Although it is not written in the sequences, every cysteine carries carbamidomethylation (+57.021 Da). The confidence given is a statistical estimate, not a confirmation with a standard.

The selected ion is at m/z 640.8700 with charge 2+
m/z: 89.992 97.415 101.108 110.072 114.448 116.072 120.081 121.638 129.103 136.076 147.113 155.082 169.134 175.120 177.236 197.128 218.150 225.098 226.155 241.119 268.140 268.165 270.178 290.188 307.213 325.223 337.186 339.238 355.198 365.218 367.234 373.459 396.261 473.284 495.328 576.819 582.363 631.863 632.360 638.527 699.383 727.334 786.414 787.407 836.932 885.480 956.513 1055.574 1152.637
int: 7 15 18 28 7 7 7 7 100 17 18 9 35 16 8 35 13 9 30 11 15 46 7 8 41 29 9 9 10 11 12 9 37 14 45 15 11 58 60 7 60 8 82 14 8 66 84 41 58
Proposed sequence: KPVAVSPELGQR - high, 99%
Calculated mass: 1279.7248 Da
Mass error: +0.5 ppm
Intensity explained: 71%
Taxon: Homo sapiens
Observed mass: 1279.725 Da
Ions assigned:
175.120 → y1+
473.284 → y4+
699.383 → y6+
786.414 → y7+
885.480 → y8+
956.513 → y9+
1055.574 → y10+
1152.637 → y11+
576.819 → y11++
226.155 → b2+
325.223 → b3+
396.261 → b4+
495.328 → b5+
582.363 → b6+
307.213 → b3-H2O+
101.108 → a1+
631.863 → parent-H2O++
632.360 → parent-NH3++
169.134 → internal-PV-CO
197.128 → internal-PV
268.165 → internal-PVA
355.198 → internal-AVSP
367.234 → internal-PVAV

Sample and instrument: The biological source of the sample is Homo sapiens. The sample: material: cord blood-derived erythroid cells; fraction: SCX fraction 4; method: Q Exactive, label-free. The digestion used trypsin. Fragmentation | HCD.